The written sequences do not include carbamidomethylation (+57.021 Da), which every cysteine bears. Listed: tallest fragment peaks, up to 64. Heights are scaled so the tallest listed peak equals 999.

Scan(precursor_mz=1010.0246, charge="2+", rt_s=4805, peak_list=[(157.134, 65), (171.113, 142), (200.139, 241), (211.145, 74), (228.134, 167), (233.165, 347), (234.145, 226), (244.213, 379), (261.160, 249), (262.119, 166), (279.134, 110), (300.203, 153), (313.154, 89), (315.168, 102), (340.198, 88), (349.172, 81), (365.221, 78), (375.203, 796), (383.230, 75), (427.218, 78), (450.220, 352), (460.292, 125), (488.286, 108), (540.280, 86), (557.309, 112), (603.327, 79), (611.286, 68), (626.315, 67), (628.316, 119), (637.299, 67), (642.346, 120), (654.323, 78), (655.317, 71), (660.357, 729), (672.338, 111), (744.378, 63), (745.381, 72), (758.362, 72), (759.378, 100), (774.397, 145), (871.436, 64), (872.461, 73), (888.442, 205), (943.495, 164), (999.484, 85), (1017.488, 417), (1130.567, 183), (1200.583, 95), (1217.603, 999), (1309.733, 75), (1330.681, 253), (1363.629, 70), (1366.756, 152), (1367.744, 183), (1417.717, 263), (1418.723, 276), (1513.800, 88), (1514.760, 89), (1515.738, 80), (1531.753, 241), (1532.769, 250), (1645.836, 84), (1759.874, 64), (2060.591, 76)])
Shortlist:
* LFNLNSISIENNPITDSK - 0.99
Modifications: none
Monoisotopic mass: 2018.0320 Da
Cleavages seen: 14 of 17
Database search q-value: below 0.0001
Protein: Leucine-rich repeat containing protein (EHI_068190, C4LU12)
Location: 283-300
Observed mass: 2018.035 Da
Residues whose order the peaks leave open: L1-F2, P13-I14, S17-K18
Fragment matches:
1217.603,y11
375.203,b3
660.357,y6
1017.488,y9
450.220,y4
233.165,a2
1418.723,y13 iso1
1417.717,y13
1330.681,y12
1532.769,y14 iso1
261.160,b2
1531.753,y14
200.139,int(NL-CO)
234.145,y2
888.442,y8
1130.567,y10
228.134,int(NL)
262.119,int(FN)
774.397,y7
460.292,a4
642.346,y6-H2O
672.338,b6-NH3
488.286,b4
315.168,int(LNS)
1200.583,y11-NH3
999.484,y9-H2O
349.172,y3
427.218,int(PITD)
211.145,int(PI)
871.436,y16-NH3²⁺

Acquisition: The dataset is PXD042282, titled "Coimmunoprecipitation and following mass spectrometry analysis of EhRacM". The biological source of the sample is Entamoeba histolytica HM-1:IMSS. Sample conditions: strain: HM-1:IMSS; material: trophozoites; genotype: HA-EhRacM overexpression; treatment: DSP crosslinking; medium: BIS medium; extract: anti-HA co-immunoprecipitation eluate. Peptides were produced with trypsin as the protease. Which instrument? Orbitrap Fusion Lumos.